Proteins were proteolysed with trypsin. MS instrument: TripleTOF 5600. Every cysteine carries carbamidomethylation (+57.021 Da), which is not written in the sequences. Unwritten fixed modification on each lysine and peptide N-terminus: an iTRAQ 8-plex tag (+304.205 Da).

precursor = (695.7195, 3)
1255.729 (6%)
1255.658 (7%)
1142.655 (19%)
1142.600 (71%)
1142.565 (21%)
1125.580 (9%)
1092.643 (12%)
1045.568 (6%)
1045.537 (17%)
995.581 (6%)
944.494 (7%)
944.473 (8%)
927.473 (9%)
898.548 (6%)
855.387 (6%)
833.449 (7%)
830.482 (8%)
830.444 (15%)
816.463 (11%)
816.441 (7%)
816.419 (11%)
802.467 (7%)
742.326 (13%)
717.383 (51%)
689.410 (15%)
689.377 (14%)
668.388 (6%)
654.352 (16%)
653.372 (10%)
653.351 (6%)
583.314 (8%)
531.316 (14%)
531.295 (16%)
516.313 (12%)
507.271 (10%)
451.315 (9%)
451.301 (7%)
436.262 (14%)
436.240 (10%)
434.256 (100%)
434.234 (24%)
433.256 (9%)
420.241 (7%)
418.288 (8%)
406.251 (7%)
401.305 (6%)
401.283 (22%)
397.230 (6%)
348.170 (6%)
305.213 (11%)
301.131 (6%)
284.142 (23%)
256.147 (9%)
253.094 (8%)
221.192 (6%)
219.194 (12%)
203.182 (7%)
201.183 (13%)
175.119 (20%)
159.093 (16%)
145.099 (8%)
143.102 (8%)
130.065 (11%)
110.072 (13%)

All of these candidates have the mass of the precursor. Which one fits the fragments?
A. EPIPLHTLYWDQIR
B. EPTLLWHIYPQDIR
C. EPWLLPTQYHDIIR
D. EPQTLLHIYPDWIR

EPWLLPTQYHDIIR, candidate C. Counting the matched b and y ions gives 5 for A, 4 for B, 13 for C and 3 for D.

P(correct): 0.99
Identified fragments:
| m/z | ion |
|---|---|
| 110.072 | imm(H) |
| 159.093 | imm(W) |
| 175.119 | y1 |
| 253.094 | int HD |
| 284.142 | int PW |
| 301.131 | int YH |
| 305.213 | intact tag |
| 401.283 | y3 |
| 434.256 | b1 |
| 516.313 | y4 |
| 531.316 | b2 |
| 653.372 | y5 |
| 717.383 | b3 |
| 816.441 | y6 |
| 830.482 | b4 |
| 927.473 | y7-17 |
| 944.494 | y7 |
| 1045.537 | y8 |
| 1125.580 | y9-17 |
| 1142.600 | y9 |
| 1255.658 | y10 |